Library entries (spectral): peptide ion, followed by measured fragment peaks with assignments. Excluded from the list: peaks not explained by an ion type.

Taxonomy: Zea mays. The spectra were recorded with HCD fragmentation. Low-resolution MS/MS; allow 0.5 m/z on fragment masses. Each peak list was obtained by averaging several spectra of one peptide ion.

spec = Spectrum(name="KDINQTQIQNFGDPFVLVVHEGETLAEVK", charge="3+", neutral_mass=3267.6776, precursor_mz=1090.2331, peakList={1766.90: (22, "y16"), 1423.72: (24, "y13"), 1399.92: (23, "y25(2+)"), 1310.64: (32, "y12"), 1285.12: (20, "y23(2+)"), 1220.93: (34, "y22(2+)"), 1212.58: (40, "y11+i"), 1211.64: (47, "y11"), 1164.60: (53, "y21(2+)"), 1113.37: (31, "y10+i"), 1112.49: (43, "y10"), 1100.80: (49, "y20(2+)"), 1043.75: (40, "y19(2+)"), 976.40: (22, "y9+i"), 975.44: (30, "y9"), 970.25: (57, "y18(2+)"), 941.52: (40, "b8 or y17(2+)"), 884.20: (100, "y16(2+)"), 846.40: (21, "y8"), 828.35: (22, "b7"), 789.32: (22, "y7"), 571.30: (25, "a5"), 471.12: (33, "b4 or b8(2+)"), 358.11: (29, "y3-NH3"), 339.19: (29, "b3-H2O"), 300.07: (27, "b5(2+)"), 246.12: (33, "y2"), 226.16: (25, "b2-H2O"), 129.10: (23, "y1-H2O"), 120.12: (51, "imm(F)")})
Assignment confidence: 99%

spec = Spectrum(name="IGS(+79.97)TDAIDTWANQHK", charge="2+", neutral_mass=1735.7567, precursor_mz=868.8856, peakList={1399.71: (6, "y12"), 1298.63: (21, "y11"), 1183.72: (32, "y10"), 1112.63: (41, "y9"), 1000.52: (63, "y8+i"), 999.51: (100, "y8"), 981.46: (21, "y8-H2O"), 884.47: (60, "y7"), 820.15: (55, "p-H3PO4(2+)"), 640.36: (24, "b7-H3PO4"), 625.27: (4, "b6"), 597.35: (60, "y5"), 580.33: (10, "y5-NH3"), 527.27: (85, "b6-H3PO4"), 526.35: (34, "y4"), 394.23: (8, "y3-H2O")})
Assignment confidence: 85%
Other contenders: IGST(+79.97)DAIDTWANQHK (10%)

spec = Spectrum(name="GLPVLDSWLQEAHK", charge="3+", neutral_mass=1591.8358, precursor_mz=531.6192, peakList={1227.67: (36, "y10+i"), 1226.67: (51, "y10"), 1114.69: (30, "y9+i"), 1113.62: (52, "y9"), 999.59: (19, "y8+i"), 998.57: (43, "y8"), 911.64: (26, "y7"), 726.53: (35, "y6+i"), 725.49: (92, "y6"), 613.69: (74, "y10(2+)"), 612.41: (100, "y5"), 595.38: (76, "b6"), 499.94: (30, "y8(2+)"), 484.34: (68, "y4")})
Assignment confidence: 99%

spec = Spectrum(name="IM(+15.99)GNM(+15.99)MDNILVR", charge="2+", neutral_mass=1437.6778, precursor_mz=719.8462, peakList={1179.65: (52, "y10+i"), 1178.62: (100, "y10"), 1008.57: (13, "y8+i"), 1007.55: (39, "y8"), 861.58: (25, "y7+i"), 860.59: (80, "y7"), 730.47: (23, "y6+i"), 729.51: (68, "y6"), 663.53: (25, "y11(2+)"), 615.53: (25, "y5+i"), 614.48: (77, "y5"), 500.42: (25, "y4"), 432.23: (15, "b4"), 387.40: (58, "y3"), 318.19: (15, "b3"), 274.20: (41, "y2"), 261.14: (41, "b2"), 175.14: (91, "y1"), 158.15: (12, "y1-NH3")})
Assignment confidence: 90%
Other contenders: IM(+15.99)GNMM(+15.99)DNILVR (10%)

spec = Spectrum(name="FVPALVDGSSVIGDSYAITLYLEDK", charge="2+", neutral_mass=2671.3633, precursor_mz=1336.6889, peakList={1601.92: (35, "y14+i"), 1600.86: (45, "y14"), 1488.87: (52, "y13+i"), 1487.84: (99, "y13"), 1430.94: (23, "y12"), 1316.73: (19, "y11+i"), 1315.70: (49, "y11"), 1066.78: (17, "y9+i"), 1065.77: (33, "y9"), 994.69: (45, "y8"), 882.63: (38, "y7+i"), 881.65: (100, "y7"), 780.56: (46, "y6"), 744.47: (16, "y13(2+)"), 668.49: (34, "y5+i"), 667.44: (82, "y5"), 627.56: (22, "b6"), 528.38: (44, "b5"), 505.27: (19, "y4+i"), 504.34: (58, "y4"), 500.38: (22, "a5"), 415.31: (21, "b4"), 397.33: (20, "b4-H2O"), 391.21: (23, "y3"), 387.33: (23, "a4"), 373.24: (33, "y3-H2O"), 262.19: (32, "y2"), 247.28: (23, "b2"), 244.23: (17, "y2-H2O"), 219.29: (26, "a2"), 147.21: (18, "y1")})
Assignment confidence: 99%